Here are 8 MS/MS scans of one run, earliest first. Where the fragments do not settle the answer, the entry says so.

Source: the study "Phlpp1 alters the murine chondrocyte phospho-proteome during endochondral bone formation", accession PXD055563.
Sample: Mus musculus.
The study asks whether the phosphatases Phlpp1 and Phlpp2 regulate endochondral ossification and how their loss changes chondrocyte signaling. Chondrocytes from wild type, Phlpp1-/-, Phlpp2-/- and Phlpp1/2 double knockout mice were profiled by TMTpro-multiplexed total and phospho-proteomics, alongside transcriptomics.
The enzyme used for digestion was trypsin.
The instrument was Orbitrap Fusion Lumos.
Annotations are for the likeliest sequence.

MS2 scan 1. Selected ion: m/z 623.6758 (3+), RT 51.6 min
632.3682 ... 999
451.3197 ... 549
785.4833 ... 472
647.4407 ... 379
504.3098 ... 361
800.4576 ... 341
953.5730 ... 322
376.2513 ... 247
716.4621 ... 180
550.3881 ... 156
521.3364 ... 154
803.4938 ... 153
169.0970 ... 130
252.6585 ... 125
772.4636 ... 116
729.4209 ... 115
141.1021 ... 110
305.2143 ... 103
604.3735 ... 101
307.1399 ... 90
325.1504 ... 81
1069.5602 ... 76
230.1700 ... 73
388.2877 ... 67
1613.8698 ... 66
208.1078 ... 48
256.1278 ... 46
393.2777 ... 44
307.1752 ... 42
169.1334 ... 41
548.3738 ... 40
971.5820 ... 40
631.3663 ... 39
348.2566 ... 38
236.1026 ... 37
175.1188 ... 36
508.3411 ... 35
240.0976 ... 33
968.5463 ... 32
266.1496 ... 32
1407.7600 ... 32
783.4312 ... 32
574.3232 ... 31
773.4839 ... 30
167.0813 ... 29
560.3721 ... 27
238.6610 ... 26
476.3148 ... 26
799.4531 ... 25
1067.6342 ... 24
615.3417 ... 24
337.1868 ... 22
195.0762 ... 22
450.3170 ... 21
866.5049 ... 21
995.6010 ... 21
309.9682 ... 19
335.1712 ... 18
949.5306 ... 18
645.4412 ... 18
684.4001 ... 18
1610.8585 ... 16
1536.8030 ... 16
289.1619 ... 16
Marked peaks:
451.3197  y1+
550.3881  y2+
647.4407  y3+
1069.5602  y7+
376.2513  b1+
504.3098  b2+
632.3682  b3+
729.4209  b4+
800.4576  b5+
968.5463  b7+
716.4621  y4-H3PO4+
803.4938  y5-H3PO4+
971.5820  y7-H3PO4+
615.3417  b3-NH3+
783.4312  b5-NH3+
348.2566  a1+
476.3148  a2+
604.3735  a3+
772.4636  a5+
141.1021  int(PA-CO)
169.0970  int(PA)
256.1278  int(PAS)
266.1496  int(PAP)
337.1868  int(PAPA)
305.2143  cleaved tag
Plausible peptides:
1) [+304.2071]-AQQPAPASS[+79.9663]PVK[+304.2071]	95%
Formula: C67[13C]14H136N17[15N]4O26P; Matched intensity: 66%; Cleavages seen: 9 of 11; Order not shown by the fragments: P6-A7, S8-S9

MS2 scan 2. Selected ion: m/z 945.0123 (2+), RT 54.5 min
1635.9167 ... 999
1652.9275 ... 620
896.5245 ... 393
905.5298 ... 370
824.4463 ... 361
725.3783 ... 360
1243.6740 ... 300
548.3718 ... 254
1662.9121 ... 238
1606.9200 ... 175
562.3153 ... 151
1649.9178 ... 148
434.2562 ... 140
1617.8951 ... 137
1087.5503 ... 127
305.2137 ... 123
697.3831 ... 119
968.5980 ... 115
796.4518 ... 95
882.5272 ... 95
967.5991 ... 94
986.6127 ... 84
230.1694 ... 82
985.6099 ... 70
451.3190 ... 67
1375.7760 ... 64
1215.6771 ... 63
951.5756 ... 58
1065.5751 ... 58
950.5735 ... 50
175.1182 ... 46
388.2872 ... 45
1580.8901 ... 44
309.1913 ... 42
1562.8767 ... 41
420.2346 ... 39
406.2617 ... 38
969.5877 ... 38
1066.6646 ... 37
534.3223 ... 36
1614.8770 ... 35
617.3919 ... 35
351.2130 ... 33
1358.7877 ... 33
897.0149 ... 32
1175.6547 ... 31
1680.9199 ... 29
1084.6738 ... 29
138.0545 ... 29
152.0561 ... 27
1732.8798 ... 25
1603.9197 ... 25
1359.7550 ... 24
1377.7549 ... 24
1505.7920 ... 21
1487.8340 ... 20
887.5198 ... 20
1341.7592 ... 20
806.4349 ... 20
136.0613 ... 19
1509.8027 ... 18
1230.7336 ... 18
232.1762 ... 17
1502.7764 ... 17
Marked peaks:
451.3190  y1+
548.3718  y2+
1065.5751  y6+
434.2562  b1+
562.3153  b2+
725.3783  b3+
824.4463  b4+
617.3919  y3-H3PO4+
967.5991  y6-H3PO4+
1066.6646  y7-H3PO4+
806.4349  b4-H2O+
1243.6740  b8-H3PO4+
406.2617  a1+
534.3223  a2+
697.3831  a3+
796.4518  a4+
351.2130  int(PPR)
305.2137  cleaved tag
Plausible peptides:
1) [+304.2071]-EQYVPPRS[+79.9663]PK[+304.2071]	99%
Formula: C70[13C]14H136N17[15N]4O25P; Matched intensity: 33%; Cleavages seen: 6 of 9; Order not shown by the fragments: P5-S8

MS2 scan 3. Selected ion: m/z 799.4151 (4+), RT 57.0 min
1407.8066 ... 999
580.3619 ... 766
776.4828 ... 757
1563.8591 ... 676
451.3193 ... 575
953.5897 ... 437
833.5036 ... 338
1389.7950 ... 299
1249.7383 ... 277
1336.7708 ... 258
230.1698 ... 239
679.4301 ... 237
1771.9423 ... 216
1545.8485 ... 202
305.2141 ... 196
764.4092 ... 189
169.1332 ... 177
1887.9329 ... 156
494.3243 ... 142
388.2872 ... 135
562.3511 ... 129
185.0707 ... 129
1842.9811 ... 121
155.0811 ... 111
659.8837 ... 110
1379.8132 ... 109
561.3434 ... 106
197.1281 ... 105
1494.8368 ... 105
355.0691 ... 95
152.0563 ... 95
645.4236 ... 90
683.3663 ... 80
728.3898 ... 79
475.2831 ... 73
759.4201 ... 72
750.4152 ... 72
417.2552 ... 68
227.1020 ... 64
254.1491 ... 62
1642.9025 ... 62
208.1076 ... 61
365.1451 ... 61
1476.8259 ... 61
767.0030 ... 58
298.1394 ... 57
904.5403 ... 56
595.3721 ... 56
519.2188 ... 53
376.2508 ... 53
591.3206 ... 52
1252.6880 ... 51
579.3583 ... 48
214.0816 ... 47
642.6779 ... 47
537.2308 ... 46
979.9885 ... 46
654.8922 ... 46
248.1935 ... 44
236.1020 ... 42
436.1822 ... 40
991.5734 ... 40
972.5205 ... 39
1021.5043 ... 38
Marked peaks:
451.3193  y1+
580.3619  y2+
679.4301  y3+
776.4828  y4+
833.5036  y5+
417.2552  y5++
904.5403  y6+
991.5734  y7+
953.5897  b3+
561.3434  b5++
1249.7383  b6+
1336.7708  b7+
1407.8066  b8+
1494.8368  b9+
1887.9329  b12+
979.9885  b13++
562.3511  y2-H2O+
659.8837  b7-H2O++
1389.7950  b8-H2O+
1476.8259  b9-H2O+
1563.8591  b10-H3PO4+
1021.5043  b14-H2O++
1379.8132  a8+
155.0811  int(GP)
169.1332  int(PV-CO)
197.1281  int(PV)
227.1020  int(PE)
254.1491  int(GPV)
298.1394  int(PEA)
305.2141  cleaved tag
Plausible peptides:
1) [+304.2071]-SEK[+304.2071]PAQSASS[+79.9663]PEATSGSAGPVEK[+304.2071]	90%
Formula: C114[13C]21H224N29[15N]6O50P; Matched intensity: 72%; Cleavages seen: 15 of 22; Order not shown by the fragments: S1-K3, P4-A5, S10-E12, T14-G16

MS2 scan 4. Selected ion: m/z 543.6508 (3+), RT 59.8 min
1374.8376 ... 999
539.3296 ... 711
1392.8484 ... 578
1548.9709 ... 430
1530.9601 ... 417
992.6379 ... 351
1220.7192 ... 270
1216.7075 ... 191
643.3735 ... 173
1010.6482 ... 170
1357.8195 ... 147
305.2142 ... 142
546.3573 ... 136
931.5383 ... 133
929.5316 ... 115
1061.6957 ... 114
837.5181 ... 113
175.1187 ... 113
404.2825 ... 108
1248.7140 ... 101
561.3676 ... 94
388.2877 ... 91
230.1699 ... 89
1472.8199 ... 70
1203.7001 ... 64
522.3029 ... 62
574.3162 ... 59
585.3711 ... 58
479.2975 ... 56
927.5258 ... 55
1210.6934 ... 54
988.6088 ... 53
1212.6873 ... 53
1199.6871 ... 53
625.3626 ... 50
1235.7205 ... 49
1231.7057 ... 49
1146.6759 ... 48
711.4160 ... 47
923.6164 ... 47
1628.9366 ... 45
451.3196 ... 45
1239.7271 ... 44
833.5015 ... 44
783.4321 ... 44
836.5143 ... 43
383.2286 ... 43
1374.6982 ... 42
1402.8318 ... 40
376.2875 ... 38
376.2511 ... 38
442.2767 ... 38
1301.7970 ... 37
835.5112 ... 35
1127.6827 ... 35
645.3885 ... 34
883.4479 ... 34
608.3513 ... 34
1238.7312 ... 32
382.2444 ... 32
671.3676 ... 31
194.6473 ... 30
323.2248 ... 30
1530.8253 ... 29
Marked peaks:
175.1187  y1+
442.2767  y4+
539.3296  y5+
404.2825  b1+
923.6164  b3+
522.3029  y5-NH3+
608.3513  y6-H3PO4+
1127.6827  y8-H3PO4+
992.6379  b4-H3PO4+
376.2875  a1+
1628.9366  parent+
305.2142  cleaved tag
Plausible peptides:
1) [+304.2071]-VSK[+304.2071]S[+79.9663]PPLGR	98%
Formula: C57[13C]14H124N15[15N]4O21P; Matched intensity: 23%; Cleavages seen: 5 of 8; Order not shown by the fragments: S2-K3, P6-G8

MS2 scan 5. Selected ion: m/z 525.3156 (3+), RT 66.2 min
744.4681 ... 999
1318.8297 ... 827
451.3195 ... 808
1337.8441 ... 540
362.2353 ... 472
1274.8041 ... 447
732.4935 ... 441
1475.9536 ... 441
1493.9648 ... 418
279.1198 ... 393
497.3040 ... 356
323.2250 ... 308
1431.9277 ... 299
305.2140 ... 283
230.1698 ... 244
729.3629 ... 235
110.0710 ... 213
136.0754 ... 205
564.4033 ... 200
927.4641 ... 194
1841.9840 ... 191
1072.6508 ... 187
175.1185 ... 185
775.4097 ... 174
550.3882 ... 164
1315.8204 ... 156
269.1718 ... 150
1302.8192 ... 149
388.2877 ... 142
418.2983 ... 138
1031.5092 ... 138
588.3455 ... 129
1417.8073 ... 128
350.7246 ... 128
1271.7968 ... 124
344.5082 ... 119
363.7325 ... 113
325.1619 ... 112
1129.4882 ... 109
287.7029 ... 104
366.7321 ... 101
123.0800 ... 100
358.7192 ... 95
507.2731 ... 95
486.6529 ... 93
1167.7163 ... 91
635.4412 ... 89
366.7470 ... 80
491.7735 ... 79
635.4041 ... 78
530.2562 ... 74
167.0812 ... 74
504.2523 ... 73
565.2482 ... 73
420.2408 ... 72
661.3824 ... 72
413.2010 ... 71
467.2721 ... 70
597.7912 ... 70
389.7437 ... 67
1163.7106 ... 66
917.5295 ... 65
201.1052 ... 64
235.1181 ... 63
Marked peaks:
451.3195  y1+
564.4033  y2+
635.4412  y3+
732.4935  y4+
366.7470  y4++
418.2983  b1+
287.7029  b2++
744.4681  b4-H3PO4+
305.2140  cleaved tag
Plausible peptides:
1) [+304.2071]-LRTS[+79.9663]PALK[+304.2071]	85%
2) [+304.2071]-LRT[+79.9663]SPALK[+304.2071]	10%
The doubt is over which residue is modified.
Formula: C55[13C]14H123N14[15N]4O20P; Matched intensity: 24%; Cleavages seen: 6 of 7; Order not shown by the fragments: T3-S4

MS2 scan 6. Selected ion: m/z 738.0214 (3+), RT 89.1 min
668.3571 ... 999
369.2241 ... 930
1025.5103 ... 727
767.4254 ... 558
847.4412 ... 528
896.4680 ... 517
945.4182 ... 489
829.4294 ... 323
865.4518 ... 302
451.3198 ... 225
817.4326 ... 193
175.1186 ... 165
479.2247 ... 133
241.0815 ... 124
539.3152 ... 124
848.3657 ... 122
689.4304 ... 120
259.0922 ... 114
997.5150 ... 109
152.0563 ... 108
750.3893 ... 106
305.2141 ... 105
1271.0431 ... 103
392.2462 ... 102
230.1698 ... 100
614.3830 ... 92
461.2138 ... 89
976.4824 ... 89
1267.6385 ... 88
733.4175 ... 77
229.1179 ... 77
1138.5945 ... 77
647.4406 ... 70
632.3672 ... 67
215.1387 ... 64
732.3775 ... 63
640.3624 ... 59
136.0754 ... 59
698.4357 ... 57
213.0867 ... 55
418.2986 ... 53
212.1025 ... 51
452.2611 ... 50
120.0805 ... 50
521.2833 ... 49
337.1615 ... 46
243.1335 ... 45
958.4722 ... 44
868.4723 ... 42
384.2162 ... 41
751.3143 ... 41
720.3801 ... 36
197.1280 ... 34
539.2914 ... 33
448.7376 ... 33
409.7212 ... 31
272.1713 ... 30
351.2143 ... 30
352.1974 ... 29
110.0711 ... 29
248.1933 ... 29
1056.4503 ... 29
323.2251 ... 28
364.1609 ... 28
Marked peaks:
175.1186  y1+
272.1713  y2+
369.2241  y3+
751.3143  y6+
848.3657  y7+
945.4182  y8+
392.2462  b1+
539.3152  b2+
668.3571  b3+
767.4254  b4+
896.4680  b5+
1025.5103  b6+
1138.5945  b7+
1267.6385  b8+
351.2143  y3-H2O+
352.1974  y3-NH3+
452.2611  y4-H3PO4+
539.2914  y5-H3PO4+
750.3893  y7-H3PO4+
847.4412  y8-H3PO4+
976.4824  y9-H3PO4+
1056.4503  y9-H2O+
640.3624  a3+
868.4723  a5+
997.5150  a6+
212.1025  int(PN)
215.1387  int(EI-CO)
229.1179  int(EV)
241.0815  int(EE-H2O)
243.1335  int(EI)
259.0922  int(EE)
120.0805  Imm-F
305.2141  cleaved tag
Plausible peptides:
1) [+304.2071]-SFEVEEIEPPNST[+79.9663]PPR	95%
Formula: C88[13C]7H148N21[15N]2O35P; Matched intensity: 71%; Cleavages seen: 13 of 15; Order not shown by the fragments: N11-T13

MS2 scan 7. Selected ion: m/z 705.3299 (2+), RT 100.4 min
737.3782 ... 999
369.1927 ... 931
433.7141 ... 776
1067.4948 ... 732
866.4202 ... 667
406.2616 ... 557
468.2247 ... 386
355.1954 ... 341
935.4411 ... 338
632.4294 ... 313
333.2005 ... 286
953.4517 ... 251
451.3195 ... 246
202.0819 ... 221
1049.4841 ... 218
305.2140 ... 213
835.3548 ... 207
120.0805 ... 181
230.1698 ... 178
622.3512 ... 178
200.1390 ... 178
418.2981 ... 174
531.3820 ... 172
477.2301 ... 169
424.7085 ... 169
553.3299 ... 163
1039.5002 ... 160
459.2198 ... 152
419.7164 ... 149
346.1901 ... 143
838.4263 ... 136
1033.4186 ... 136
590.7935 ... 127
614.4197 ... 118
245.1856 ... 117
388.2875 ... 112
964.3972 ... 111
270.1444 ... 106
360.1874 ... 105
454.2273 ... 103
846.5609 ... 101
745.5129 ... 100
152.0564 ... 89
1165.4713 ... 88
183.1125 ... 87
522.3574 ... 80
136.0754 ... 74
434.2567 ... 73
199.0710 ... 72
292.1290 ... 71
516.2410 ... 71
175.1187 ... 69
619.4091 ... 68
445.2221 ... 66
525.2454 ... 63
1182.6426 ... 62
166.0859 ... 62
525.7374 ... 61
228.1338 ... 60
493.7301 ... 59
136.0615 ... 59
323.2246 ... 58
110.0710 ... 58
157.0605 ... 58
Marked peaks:
245.1856  y2+
406.2616  b1+
553.3299  b2+
835.3548  b4+
964.3972  b5+
1165.4713  b7+
622.3512  b3-H3PO4+
737.3782  b4-H3PO4+
866.4202  b5-H3PO4+
953.4517  b6-H3PO4+
1033.4186  b6-H2O+
1067.4948  b7-H3PO4+
120.0805  Imm-F
305.2140  cleaved tag
Plausible peptides:
1) [+304.2071]-TFS[+79.9663]DESNIL	99%
Formula: C52[13C]7H94N11[15N]2O24P; Matched intensity: 36%; Cleavages seen: 5 of 8; Order not shown by the fragments: S3-D4, S6-N7

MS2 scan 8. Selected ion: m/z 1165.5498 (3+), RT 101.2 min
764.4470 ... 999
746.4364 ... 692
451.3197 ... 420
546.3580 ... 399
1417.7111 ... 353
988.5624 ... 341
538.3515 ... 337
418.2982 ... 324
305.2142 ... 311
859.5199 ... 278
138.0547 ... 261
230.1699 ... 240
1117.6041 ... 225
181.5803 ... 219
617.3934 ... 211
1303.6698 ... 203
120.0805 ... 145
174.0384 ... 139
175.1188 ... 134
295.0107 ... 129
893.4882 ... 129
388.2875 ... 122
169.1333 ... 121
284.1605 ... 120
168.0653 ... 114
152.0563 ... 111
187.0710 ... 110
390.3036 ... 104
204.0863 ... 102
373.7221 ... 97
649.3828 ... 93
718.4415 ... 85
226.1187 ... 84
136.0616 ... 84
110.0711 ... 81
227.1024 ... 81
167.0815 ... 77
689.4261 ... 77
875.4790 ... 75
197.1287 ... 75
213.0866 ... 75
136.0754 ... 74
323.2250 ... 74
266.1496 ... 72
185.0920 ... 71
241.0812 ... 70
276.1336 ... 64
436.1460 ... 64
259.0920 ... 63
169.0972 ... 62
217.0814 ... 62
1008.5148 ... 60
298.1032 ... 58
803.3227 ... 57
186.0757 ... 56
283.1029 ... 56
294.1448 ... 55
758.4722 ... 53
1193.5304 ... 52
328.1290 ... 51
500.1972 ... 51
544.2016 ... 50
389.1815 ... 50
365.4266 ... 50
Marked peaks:
451.3197  y1+
538.3515  y2+
764.4470  y4+
893.4882  y5+
1008.5148  y6+
418.2982  b1+
546.3580  b2+
617.3934  b3+
746.4364  b4+
859.5199  b5+
988.5624  b6+
1117.6041  b7+
1303.6698  b9+
1417.7111  b10+
649.3828  y3-H2O+
373.7221  y4-H2O++
875.4790  y5-H2O+
390.3036  a1+
718.4415  a4+
169.1333  int(PV-CO)
187.0710  int(EG)
197.1287  int(PV)
217.0814  int(TD)
227.1024  int(EP)
241.0812  int(EE-H2O)
259.0920  int(EE)
266.1496  int(PVS-H2O)
276.1336  int(FQ)
284.1605  int(PVS)
120.0805  Imm-F
305.2142  cleaved tag
Plausible peptides:
1) [+304.2071]-LQAELEEGENPVSAFQS[+79.9663]DGTDEPESK[+304.2071]	55%
2) [+304.2071]-LQAELEEGENPVS[+79.9663]AFQSDGTDEPESK[+304.2071]	30%
3) [+304.2071]-LQAELEEGENPVSAFQSDGT[+79.9663]DEPESK[+304.2071]	10%
The doubt is over which residue is modified.